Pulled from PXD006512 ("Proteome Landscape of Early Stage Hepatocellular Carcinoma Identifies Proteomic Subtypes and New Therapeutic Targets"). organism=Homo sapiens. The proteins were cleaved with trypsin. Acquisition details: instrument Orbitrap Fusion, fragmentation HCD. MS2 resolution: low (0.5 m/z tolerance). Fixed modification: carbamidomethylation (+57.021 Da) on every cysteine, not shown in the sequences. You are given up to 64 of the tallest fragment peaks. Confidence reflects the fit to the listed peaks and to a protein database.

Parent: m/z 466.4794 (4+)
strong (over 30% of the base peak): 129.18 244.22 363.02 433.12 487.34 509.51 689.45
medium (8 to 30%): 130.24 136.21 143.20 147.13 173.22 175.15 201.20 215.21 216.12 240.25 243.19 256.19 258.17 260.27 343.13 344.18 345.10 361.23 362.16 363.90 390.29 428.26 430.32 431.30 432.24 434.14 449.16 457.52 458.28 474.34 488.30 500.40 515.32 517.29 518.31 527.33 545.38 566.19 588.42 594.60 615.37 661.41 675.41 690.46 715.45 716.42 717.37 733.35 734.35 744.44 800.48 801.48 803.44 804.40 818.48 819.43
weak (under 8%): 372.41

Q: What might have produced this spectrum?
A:
1. KAEESMGIGSEEKPGTGR (0.99)

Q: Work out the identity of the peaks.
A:
- y1, 175.15
- y2-17, 215.21
- y5^2, 244.22
- y4-18, 372.41
- y4, 390.29
- y5, 487.34
- y5 13C, 488.30
- y10^2, 509.51
- b5-18, 527.33
- b5, 545.38
- y11^2, 566.19
- y12^2, 594.60
- y6, 615.37
- b7, 733.35
- b7 13C, 734.35
- y7, 744.44

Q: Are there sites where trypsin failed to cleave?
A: Yes: after K1 (1 in all).

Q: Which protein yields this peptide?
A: Paralemmin-3 (PALM3, A6NDB9), residues 397 to 414.

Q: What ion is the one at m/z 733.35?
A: The ion b7 gives the peak at m/z 733.35; it corresponds to the first 7 residues (KAEESMG), charge 1+.

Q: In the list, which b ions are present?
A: b5 and b7.